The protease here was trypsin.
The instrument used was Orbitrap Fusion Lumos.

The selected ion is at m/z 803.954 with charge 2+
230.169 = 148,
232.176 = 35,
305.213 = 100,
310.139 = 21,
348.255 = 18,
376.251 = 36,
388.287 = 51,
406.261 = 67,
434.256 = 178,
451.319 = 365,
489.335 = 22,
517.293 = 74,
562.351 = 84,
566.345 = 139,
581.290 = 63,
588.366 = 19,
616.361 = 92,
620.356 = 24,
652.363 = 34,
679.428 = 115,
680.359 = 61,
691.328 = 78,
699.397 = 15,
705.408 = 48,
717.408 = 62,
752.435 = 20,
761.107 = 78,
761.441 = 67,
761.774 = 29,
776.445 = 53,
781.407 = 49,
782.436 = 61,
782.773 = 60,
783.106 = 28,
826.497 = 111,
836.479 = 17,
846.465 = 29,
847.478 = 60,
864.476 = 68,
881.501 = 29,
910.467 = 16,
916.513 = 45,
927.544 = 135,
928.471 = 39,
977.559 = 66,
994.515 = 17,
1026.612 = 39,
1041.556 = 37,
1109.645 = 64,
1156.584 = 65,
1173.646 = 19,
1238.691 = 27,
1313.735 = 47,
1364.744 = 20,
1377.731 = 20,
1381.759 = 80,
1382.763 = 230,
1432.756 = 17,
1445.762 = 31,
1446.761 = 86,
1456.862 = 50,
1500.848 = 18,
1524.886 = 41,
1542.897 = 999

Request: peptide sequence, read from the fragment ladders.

The precursor, m/z 803.954 with charge state 2+, has neutral mass 1605.893 Da.

Starting from water plus a proton (19.018), the y series reads from the C-terminus:
y1 451.319: +432.301 = K(+304.21)
y2 566.345: +115.026 = D
y3 679.428: +113.083 = L/I
y4 826.497: +147.069 = F
y5 927.544: +101.047 = T
y6 1026.612: +99.068 = V
y7 1173.646: +147.034 = M(+15.99)
The whole peptide (MH+) lies 433.25 above the last y ion, matching E with the terminal +304.21

b series | from N-terminus | start H+ (1.007):
b1 434.256: +433.249 = E with the terminal +304.21
b2 581.290: +147.034 = M(+15.99)
b3 680.359: +99.069 = V
b4 781.407: +101.048 = T
b5 928.471: +147.064 = F
b6 1041.556: +113.085 = L/I
b7 1156.584: +115.028 = D
Delta mass, final b ion to full peptide (MH+ minus water): 432.31 = K(+304.21)

Peptide match [+304.2071]-EM[+15.9949]VTFLDK[+304.2071]; calc. mass 1605.893 Da. These steps cannot tell L from I.

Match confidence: 0.99
Matched peaks: {"305.213": "whole tag", "406.261": "a1", "434.256": "b1", "451.319": "y1", "517.293": "b2-CH4SO", "566.345": "y2", "581.290": "b2", "616.361": "b3-CH4SO", "652.363": "a3", "679.428": "y3", "680.359": "b3", "717.408": "b4-CH4SO", "781.407": "b4", "826.497": "y4", "864.476": "b5-CH4SO", "910.467": "b5-H2O", "927.544": "y5", "928.471": "b5", "977.559": "b6-CH4SO", "1026.612": "y6", "1041.556": "b6", "1109.645": "y7-CH4SO", "1156.584": "b7", "1173.646": "y7"}